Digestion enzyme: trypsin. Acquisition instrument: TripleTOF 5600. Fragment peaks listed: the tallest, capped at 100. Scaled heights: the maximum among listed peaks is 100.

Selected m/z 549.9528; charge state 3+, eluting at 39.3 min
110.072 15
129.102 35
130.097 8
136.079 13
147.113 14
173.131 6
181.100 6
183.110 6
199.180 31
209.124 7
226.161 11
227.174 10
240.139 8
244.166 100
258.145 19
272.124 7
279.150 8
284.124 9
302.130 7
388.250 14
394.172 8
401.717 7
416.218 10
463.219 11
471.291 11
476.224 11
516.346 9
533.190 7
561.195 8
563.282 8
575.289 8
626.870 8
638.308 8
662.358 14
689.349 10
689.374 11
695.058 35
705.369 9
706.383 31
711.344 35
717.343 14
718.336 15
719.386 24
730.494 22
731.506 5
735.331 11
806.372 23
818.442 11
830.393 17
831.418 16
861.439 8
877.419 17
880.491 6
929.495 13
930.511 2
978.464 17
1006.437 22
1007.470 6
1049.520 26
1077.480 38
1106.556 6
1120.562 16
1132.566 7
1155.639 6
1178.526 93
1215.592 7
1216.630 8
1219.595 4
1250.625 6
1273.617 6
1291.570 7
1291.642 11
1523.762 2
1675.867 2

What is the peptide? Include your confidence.
LLTAEAAC[Carbamidomethyl]VGFRDPK, 0.99

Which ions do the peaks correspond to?
* 129.102 = y1-H2O
* 147.113 = y1
* 199.180 = a2
* 227.174 = b2
* 244.166 = y2
* 272.124 = int. AEA
* 476.224 = int. GFRD
* 662.358 = y5
* 711.344 = y13++
* 719.386 = y6
* 818.442 = y7
* 830.393 = b8
* 978.464 = y8
* 1049.520 = y9
* 1120.562 = y10

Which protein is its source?
Desmoplakin b (A0A8C2GGA6), residues 1912 to 1926 (other genes whose proteins hold it: 9).